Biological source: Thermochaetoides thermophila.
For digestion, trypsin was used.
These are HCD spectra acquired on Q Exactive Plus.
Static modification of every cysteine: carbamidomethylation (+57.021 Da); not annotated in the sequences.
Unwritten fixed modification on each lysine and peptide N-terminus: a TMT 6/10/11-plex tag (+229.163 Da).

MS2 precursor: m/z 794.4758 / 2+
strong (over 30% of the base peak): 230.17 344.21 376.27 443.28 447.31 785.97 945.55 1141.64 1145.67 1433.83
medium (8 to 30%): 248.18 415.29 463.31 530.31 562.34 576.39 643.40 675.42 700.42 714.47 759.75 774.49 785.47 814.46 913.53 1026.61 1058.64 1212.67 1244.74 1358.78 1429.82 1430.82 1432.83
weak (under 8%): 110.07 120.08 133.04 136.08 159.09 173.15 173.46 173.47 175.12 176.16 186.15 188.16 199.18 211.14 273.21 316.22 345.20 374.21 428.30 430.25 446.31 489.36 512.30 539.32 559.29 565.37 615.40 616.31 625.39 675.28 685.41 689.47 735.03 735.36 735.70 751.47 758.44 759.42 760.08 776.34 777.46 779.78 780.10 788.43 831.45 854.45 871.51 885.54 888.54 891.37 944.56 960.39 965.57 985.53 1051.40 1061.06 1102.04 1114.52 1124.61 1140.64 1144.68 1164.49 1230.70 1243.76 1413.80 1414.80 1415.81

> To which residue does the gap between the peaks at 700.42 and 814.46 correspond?
Peak-to-peak difference 114.04; matches asparagine (N), residue mass 114.04.

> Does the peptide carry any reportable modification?
Yes, record deamidation on N9.

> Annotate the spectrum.
ion	m/z
y1+	376.27
y2+	447.31
y3+	562.34
y4+	675.42
y5+	774.49
y6+	888.54
y7+	945.55
y8+	1058.64
y9+	1145.67
y10+	1244.74
b1+	344.21
b2+	443.28
b3+	530.31
b4+	643.40
b5+	700.42
b6+	814.46
b7+	913.53
b8+	1026.61
b9+	1141.64
b10+	1212.67
y6-NH3+	871.51
b3-H2O+	512.30
b4-H2O+	625.39
b9-NH3+	1124.61
a1+	316.22
a2+	415.29
a4+	615.40
a7+	885.54
precursor-H2O++	785.47
precursor-NH3++	785.97
whole tag	230.17

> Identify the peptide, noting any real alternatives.
- NVSLGNVLN[Deamidated]AK	confident

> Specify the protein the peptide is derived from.
Dipeptidyl peptidase 3 (CTHT_0009590, G0S0D1, Chaetomium thermophilum), residues 405 to 415.

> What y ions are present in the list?
y1, y2, y3, y4, y5, y6, y7, y8, y9 and y10.

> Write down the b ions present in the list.
b1, b2, b3, b4, b5, b6, b7, b8, b9 and b10.